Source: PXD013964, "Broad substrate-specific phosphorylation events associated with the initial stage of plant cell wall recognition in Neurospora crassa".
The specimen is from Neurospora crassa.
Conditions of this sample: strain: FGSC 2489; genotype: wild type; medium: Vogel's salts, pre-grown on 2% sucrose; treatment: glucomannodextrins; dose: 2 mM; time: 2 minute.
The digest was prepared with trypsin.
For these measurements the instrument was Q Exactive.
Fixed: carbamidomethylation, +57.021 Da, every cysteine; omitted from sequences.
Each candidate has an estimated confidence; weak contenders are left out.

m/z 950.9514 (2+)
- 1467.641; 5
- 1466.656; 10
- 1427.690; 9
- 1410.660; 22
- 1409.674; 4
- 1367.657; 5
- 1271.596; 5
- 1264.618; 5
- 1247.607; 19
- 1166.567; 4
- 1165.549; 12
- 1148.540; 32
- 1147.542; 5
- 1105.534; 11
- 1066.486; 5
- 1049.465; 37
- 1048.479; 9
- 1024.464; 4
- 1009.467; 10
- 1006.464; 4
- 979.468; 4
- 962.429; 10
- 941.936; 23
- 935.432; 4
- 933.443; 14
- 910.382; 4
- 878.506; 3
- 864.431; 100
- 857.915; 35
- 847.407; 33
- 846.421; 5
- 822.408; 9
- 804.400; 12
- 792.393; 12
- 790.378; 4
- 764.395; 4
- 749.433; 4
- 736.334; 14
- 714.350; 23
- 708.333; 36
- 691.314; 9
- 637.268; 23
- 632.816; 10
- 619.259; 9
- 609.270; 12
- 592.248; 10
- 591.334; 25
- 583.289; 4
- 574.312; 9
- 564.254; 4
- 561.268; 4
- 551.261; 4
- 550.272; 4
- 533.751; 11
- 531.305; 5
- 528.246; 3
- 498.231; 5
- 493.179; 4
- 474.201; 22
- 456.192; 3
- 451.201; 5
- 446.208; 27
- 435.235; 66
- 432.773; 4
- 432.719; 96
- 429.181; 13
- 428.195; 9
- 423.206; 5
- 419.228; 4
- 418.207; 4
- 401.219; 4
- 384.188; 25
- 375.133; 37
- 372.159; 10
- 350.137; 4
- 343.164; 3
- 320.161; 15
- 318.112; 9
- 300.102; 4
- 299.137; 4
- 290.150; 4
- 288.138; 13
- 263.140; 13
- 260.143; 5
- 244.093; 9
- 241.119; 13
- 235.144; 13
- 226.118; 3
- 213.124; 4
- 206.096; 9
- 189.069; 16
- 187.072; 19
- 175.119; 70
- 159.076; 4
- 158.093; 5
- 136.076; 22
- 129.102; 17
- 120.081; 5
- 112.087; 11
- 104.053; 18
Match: GEMGVYVVSDGSERPYR, near certain
Formula: C81H125N23O28S
Monoisotopic mass: 1899.8785 Da
Matched intensity: 71%
Bond coverage: 12 of 16
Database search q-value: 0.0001
From protein: NADH-ubiquinone oxidoreductase 49 kDa subunit, mitochondrial (nuo-49, P22142)
Residues: 420-436
Precursor neutral mass: 1899.888 Da
Marked peaks: 104.053 = imm M | 112.087 = imm R-17 | 136.076 = imm Y | 158.093 = y1-17 | 159.076 = a2 | 175.119 = y1 | 187.072 = b2 | 189.069 = internal MG | 235.144 = internal VY-28 | 263.140 = internal VY | 288.138 = internal MGV | 300.102 = b3-18 | 318.112 = b3 | 320.161 = internal GVY | 375.133 = b4 | 418.207 = y3-17 | 419.228 = internal GVYV | 435.235 = y3 | 446.208 = a5 | 451.201 = internal MGVY | 456.192 = b5-18 | 474.201 = b5 | 533.751 = y9^2+ | 574.312 = y4-17 | 583.289 = y10^2+ | 591.334 = y4 | 609.270 = a6 | 619.259 = b6-18 | 632.816 = y11^2+ | 637.268 = b6 | 708.333 = a7 | 714.350 = y12^2+ | 736.334 = b7 | 790.378 = y6-17 | 792.393 = y14^2+ | 846.421 = y7-18 | 847.407 = y7-17 | 857.915 = y15^2+ | 864.431 = y7 | 941.936 = precursor-18^2+ | 962.429 = y8-17 | 979.468 = y8 | 1048.479 = y9-18 | 1049.465 = y9-17 | 1066.486 = y9 | 1147.542 = y10-18 | 1148.540 = y10-17 | 1165.549 = y10 | 1247.607 = y11-17 | 1264.618 = y11 | 1409.674 = y12-18 | 1410.660 = y12-17 | 1427.690 = y12 | 1466.656 = b14